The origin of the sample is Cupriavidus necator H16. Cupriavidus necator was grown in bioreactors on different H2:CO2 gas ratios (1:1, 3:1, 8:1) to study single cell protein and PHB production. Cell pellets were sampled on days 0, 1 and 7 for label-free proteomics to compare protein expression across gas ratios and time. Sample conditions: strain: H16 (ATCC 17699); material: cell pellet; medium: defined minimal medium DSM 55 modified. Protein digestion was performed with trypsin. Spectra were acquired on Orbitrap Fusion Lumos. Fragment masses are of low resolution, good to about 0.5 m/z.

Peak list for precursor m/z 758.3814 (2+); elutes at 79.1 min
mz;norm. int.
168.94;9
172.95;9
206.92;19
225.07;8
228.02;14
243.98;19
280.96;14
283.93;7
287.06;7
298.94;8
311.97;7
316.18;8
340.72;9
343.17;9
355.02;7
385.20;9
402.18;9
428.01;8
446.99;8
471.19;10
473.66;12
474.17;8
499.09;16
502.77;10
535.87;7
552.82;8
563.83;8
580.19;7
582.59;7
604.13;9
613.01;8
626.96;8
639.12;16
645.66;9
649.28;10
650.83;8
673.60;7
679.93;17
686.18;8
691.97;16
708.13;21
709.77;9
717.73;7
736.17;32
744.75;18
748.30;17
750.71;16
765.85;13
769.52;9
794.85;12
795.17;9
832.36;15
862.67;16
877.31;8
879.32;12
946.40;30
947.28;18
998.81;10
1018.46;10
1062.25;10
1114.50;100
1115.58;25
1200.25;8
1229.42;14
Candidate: ASQDPAPLSFAQQR, probability 99%
Precursor mass error: +0.3 ppm; Backbone bonds with an ion: 6 of 13; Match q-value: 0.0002; Taxon: Cupriavidus necator; Order not shown by the fragments: A1-Q3, P7-L8, F10-R14
Annotated peaks: 1114.50 [y(10)], 736.17 [y(6)], 946.40 [y(8)], 1115.58 [y(10) isotope], 947.28 [y(8) isotope], 499.09 [b(5)], 832.36 [y(7)-NH3], 1229.42 [y(11)], 473.66 [y(8)++], 471.19 [a(5)], 649.28 [y(5)], 402.18 [b(4)], 287.06 [b(3)]